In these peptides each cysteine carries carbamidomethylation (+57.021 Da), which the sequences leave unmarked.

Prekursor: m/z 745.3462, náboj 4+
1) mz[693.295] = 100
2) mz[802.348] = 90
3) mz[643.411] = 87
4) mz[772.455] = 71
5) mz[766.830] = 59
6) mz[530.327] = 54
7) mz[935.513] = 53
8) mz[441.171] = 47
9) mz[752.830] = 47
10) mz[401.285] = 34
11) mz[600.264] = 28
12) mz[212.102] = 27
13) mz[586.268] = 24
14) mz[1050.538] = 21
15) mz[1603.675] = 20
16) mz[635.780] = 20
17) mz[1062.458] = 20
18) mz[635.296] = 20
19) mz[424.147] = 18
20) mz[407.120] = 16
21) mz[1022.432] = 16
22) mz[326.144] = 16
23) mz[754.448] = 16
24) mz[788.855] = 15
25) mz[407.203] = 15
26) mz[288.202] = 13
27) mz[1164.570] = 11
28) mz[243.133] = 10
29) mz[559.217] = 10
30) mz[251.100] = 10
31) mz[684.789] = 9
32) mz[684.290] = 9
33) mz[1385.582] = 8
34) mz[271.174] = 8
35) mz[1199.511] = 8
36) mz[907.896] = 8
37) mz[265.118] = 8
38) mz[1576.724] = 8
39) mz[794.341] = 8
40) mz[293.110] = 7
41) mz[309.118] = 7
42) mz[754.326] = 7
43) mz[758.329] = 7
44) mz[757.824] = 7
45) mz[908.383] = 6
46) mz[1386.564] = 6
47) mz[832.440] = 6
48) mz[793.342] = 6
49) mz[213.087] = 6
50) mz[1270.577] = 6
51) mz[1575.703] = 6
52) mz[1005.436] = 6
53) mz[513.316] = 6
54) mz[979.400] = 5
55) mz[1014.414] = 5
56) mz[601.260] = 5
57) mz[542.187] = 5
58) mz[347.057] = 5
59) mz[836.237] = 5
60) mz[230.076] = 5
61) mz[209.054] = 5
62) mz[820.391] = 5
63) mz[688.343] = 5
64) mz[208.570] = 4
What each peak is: 288.20 y2; 401.29 y3; 530.33 y4; 643.41 y5; 772.46 y6; 935.51 y7; 1050.54 y8; 1164.57 y9; 688.34 y11++; 251.10 b2; 407.20 b3; 635.30 b5; 1005.44 b9; 1062.46 b10; 1199.51 b11; 600.26 b11++; 1270.58 b12; 635.78 b12++; 1385.58 b13; 693.30 b13++; 766.83 b14++; 1603.68 b15; 802.35 b15++; 907.90 b17++; 1022.43 b19++; 271.17 y2-NH3; 754.45 y6-H2O; 684.29 b13-H2O++; 684.79 b13-NH3++; 757.82 b14-H2O++; 758.33 b14-NH3++; 793.34 b15-H2O++; 1575.70 a15; 212.10 internal PN; 230.08 internal ND; 243.13 internal EI; 265.12 internal YE-CO; 293.11 internal YE; 326.14 internal PNN; 441.17 internal PNND
Best candidate: SYRPMPSEGGHADFAPNNDYEIELLR, probability 99%
Modifications: none
Elemental formula: C130H192N36O43S
Calculated mass: 2977.3665 Da
Mass error: -3.6 ppm
Backbone bonds with an ion: 18 of 25
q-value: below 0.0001
Source protein: Glucokinase (glk, A0A0K2G7X1)
Protein positions: 174-199
Organism: Nitrospira moscoviensis
Residues the ladder does not order: S1-Y2, P4-M5, P6-G9, P16-N17, L25-R26

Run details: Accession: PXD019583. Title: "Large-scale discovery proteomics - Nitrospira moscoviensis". The sample is from Nitrospira moscoviensis. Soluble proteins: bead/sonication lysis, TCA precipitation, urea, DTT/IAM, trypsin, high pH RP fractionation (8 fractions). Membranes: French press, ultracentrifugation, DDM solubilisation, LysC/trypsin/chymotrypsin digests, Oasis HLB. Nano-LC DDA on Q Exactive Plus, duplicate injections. The sample: run type: fraction series; strain: M-1; genome: NZ_CP011801.1; material: cells; medium: NOB mineral salts medium with nitrite; setting: membrane bioreactor, steady state; extract: soluble protein fraction, high pH reversed-phase fractionated; fraction: high pH fraction 8. Protease for the digest: trypsin.